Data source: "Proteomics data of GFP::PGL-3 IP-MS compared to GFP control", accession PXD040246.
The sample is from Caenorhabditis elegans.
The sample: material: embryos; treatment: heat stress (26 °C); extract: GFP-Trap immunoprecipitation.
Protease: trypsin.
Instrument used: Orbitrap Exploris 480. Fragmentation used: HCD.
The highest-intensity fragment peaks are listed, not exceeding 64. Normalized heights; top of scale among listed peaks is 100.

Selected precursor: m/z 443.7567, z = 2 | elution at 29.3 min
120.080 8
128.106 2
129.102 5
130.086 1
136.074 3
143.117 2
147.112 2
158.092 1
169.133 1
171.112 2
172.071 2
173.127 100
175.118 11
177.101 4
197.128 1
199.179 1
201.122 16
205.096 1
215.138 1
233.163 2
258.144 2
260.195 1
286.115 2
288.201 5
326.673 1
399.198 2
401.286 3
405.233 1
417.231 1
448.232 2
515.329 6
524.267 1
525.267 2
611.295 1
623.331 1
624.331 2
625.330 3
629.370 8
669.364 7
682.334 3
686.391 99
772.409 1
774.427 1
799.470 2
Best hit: SLGNNLLR
Probability: 0.99
Modifications: none
Chemical formula: C37H67N13O12
Calculated mass: 885.5032 Da
Error: -4.9 ppm
Share of listed intensity explained: 83%
Bonds covered: 7 of 7
Protein's organism: Caenorhabditis elegans
Neutral mass: 885.499 Da
Order not fixed by the main ion series: none
Fragment annotation: 173.127 a2, 686.391 y6, 201.122 b2, 175.118 y1, 629.370 y5, 669.364 y6-NH3, 515.329 y4, 288.201 y2, 401.286 y3, 258.144 b3, 799.470 y7, 143.117 LG-CO internal, 172.071 GN internal, 399.198 LGNN internal, 286.115 GNN internal, 171.112 LG internal, 158.092 y1-NH3